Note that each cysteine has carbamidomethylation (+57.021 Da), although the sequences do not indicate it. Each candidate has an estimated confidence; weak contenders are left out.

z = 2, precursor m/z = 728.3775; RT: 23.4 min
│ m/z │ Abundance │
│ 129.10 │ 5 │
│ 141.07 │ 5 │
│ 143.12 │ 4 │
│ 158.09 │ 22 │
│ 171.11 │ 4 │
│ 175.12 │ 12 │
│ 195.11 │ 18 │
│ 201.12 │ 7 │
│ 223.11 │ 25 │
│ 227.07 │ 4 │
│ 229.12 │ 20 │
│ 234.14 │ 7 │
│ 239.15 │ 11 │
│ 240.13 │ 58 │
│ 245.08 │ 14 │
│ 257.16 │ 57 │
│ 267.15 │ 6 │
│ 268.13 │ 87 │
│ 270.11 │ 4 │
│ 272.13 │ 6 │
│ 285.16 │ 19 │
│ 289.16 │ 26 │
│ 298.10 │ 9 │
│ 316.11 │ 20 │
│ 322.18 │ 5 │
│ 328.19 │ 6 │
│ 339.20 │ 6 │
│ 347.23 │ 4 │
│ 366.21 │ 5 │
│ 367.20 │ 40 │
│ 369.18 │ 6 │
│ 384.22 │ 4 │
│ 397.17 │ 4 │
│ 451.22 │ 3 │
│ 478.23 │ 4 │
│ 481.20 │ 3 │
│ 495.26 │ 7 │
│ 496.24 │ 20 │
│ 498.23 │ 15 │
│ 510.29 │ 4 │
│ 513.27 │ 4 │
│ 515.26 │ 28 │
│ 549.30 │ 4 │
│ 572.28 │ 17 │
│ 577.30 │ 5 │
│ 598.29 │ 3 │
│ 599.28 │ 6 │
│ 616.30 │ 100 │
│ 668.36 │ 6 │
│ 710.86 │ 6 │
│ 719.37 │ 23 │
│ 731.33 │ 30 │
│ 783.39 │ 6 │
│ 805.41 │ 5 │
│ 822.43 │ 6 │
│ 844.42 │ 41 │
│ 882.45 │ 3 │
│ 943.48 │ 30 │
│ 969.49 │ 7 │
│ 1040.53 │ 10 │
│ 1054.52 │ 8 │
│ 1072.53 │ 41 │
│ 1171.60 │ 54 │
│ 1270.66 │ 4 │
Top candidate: unidentified
Measured neutral mass: 1454.740 Da

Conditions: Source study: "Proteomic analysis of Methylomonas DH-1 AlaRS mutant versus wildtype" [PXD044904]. The sample is from Methylomonas sp. Recorded for this sample: strain: DH-1; material: cells; medium: nitrate mineral salts medium with 20% methane. Digestion was done with trypsin. Instrument used: Q Exactive Plus. Fragmentation used: HCD.